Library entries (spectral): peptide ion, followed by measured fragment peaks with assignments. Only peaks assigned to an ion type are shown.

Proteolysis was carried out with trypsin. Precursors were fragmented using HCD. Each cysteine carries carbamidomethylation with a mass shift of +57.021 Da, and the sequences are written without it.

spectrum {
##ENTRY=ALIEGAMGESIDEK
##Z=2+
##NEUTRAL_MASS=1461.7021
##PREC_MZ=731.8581
|peak|mz|Height|ion|
|:-:|:-:|:-:|:-:|
|1|157.134|83.1|a2|
|2|185.129|100.0|b2|
|3|215.140|37.2|int IE-CO|
|4|243.136|22.8|int IE|
|5|298.211|19.9|b3|
|6|300.156|19.8|int IEG|
|7|391.182|40.8|y3|
|8|504.275|19.4|y4|
|9|591.297|43.7|y5|
|10|777.360|68.3|y7|
|11|908.393|49.3|y8|
|12|1036.458|99.7|y10|
|13|1147.500|27.4|y11-H2O|
|14|1165.519|94.0|y11|
|15|1278.590|22.9|y12|
}
Confidence: near certain

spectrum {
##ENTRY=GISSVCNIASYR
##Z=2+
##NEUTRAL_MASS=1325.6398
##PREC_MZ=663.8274
|peak|mz|Height|ion|
|:-:|:-:|:-:|:-:|
|1|143.118|54.9|a2|
|2|158.092|14.0|y1-NH3|
|3|171.112|34.1|b2|
|4|175.119|45.9|y1|
|5|425.210|15.0|y3|
|6|496.251|37.1|y4|
|7|609.337|20.4|y5|
|8|723.378|23.7|y6|
|9|883.401|100.0|y7|
|10|982.480|25.4|y8|
|11|1156.541|30.5|y10|
}
Confidence: near certain

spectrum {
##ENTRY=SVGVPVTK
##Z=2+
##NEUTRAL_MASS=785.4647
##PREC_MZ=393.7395
|peak|mz|Height|ion|
|:-:|:-:|:-:|:-:|
|1|84.081|13.1|imm. K-NH3|
|2|129.102|25.4|y1-H2O|
|3|147.113|13.3|y1|
|4|157.098|9.7|int VG|
|5|159.113|100.0|a2|
|6|169.134|8.3|int VP-CO|
|7|187.108|16.3|b2|
|8|197.128|14.0|int VP|
|9|248.160|16.1|y2|
|10|254.149|7.9|int GVP|
|11|444.282|40.6|y4|
|12|600.374|21.2|y6|
}
Confidence: very likely

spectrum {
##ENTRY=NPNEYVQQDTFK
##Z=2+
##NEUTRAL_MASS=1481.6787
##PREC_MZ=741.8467
|peak|mz|Height|ion|
|:-:|:-:|:-:|:-:|
|1|184.109|32.0|a2|
|2|195.076|79.9|b2-NH3|
|3|212.103|100.0|b2|
|4|244.091|45.8|int NE|
|5|294.180|33.5|y2|
|6|309.120|53.2|b3-NH3|
|7|341.145|43.9|int PNE|
|8|395.226|33.6|y3|
|9|438.164|55.3|b4-NH3|
|10|455.187|34.2|b4|
|11|510.254|35.8|y4|
|12|621.293|47.7|y5-NH3|
|13|638.317|66.7|y5|
|14|749.355|63.8|y6-NH3|
|15|766.374|71.1|y6|
|16|865.437|71.3|y7|
|17|1028.505|58.7|y8|
|18|1157.540|47.6|y9|
|19|1271.584|26.2|y10|
}
Confidence: near certain